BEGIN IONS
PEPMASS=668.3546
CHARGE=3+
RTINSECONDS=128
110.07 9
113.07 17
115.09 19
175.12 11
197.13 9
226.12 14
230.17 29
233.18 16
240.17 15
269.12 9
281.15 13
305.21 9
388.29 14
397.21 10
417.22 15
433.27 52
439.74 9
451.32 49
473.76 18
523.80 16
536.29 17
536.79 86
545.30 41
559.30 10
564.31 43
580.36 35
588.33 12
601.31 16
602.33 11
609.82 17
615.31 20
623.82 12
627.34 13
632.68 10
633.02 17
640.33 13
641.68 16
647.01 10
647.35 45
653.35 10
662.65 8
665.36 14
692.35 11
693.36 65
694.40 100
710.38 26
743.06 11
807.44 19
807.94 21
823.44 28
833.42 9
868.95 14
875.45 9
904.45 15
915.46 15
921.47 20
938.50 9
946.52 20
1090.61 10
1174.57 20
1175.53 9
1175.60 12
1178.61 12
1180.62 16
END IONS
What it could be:
1. [TMTpro]-QMERAM[Oxidation]LENEK[TMTpro] (prob. 99%)
Molecular formula: C71[13C]14H145N19[15N]4O27S2
Calculated monoisotopic mass: 2002.0473 Da
Mass error: -2.6 ppm
From protein: Moesin (MSN, P26038)
Location: 317-327
Observed mass: 2002.042 Da
Matched peaks: 305.21 [whole tag] | 433.27 [b1] | 451.32 [y1] | 564.31 [b2] | 580.36 [y2] | 647.35 [y8-17(2+)] | 665.36 [a3] | 693.36 [b3] | 694.40 [y3] | 823.44 [y4] | 1090.61 [y7-64] | 1180.62 [b7]

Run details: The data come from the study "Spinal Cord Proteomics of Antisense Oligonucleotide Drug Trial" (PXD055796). Sample source (organism): Homo sapiens. Conditions of this sample: run type: fraction series; material: spinal cord tissue; extract: high-pH reversed-phase peptide fraction; fraction: 62. Protease used: trypsin. MS2 spectra: HCD, acquired on Orbitrap Astral.